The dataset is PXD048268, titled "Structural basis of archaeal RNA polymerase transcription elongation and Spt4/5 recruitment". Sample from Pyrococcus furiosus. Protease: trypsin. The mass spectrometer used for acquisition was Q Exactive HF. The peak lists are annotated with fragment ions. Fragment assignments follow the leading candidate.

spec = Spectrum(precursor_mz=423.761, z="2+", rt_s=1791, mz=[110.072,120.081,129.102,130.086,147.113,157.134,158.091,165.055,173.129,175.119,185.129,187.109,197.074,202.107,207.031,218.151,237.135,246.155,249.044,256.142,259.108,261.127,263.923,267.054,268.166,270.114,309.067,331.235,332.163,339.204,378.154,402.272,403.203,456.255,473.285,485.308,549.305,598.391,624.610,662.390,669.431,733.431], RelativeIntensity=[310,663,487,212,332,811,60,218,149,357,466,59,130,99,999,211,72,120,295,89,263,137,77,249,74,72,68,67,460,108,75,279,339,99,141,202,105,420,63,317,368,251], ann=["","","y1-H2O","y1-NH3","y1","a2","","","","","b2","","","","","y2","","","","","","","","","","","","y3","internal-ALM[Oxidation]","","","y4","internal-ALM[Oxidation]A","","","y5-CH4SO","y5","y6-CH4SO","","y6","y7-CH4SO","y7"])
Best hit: LALM[Oxidation]ALAK
Chance of being right: 0.99
Bonds covered: 7 of 7 | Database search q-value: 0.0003 | Taxon: Pyrococcus furiosus | Precursor neutral mass: 845.507 Da | Order taken from the database: none